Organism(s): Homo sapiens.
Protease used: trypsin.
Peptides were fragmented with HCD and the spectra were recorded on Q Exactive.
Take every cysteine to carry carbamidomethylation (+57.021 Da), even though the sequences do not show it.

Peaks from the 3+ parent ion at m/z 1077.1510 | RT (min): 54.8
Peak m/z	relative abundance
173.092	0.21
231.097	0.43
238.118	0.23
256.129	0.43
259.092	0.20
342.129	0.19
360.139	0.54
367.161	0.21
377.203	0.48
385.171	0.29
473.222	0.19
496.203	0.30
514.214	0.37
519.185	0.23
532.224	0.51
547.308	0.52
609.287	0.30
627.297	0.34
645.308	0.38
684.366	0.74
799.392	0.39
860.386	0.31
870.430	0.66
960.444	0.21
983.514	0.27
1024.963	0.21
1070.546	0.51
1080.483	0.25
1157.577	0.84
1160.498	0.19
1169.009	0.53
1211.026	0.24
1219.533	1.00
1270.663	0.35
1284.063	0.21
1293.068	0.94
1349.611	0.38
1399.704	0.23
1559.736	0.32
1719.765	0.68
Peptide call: ATTEELFTCQETVCCELSSLADHGITEK
Confidence: 0.99
PTMs: only the fixed ones
Calculated monoisotopic mass: 3228.4261 Da
Error: +1.6 ppm
Backbone bonds with an ion: 19 of 27
From protein: Protein phosphatase 1 regulatory subunit 3A (PPP1R3A, Q16821)
Residues: 697-724
Protein's organism: Homo sapiens
Neutral mass: 3228.431 Da
Peak labels: 173.09 (b2) | 231.10 (internal TE) | 256.13 (b3-H2O) | 259.09 (internal EE) | 342.13 (internal TEE-H2O) | 360.14 (internal TEE) | 377.20 (y3) | 385.17 (b4-H2O) | 473.22 (internal TEEL) | 514.21 (b5-H2O) | 519.19 (internal TCQE) | 532.22 (b5) | 547.31 (y5) | 627.30 (b6-H2O) | 645.31 (b6) | 684.37 (y6) | 799.39 (y7) | 860.39 (y15²⁺) | 870.43 (y8) | 960.44 (y17²⁺) | 983.51 (y9) | 1024.96 (y18²⁺) | 1070.55 (y10) | 1080.48 (y19-NH3²⁺) | 1157.58 (y11) | 1160.50 (y20-NH3²⁺) | 1169.01 (y20²⁺) | 1211.03 (y21-NH3²⁺) | 1219.53 (y21²⁺) | 1270.66 (y12) | 1284.06 (y22-H2O²⁺) | 1293.07 (y22²⁺) | 1349.61 (y23²⁺) | 1399.70 (y13) | 1559.74 (y14) | 1719.77 (y15)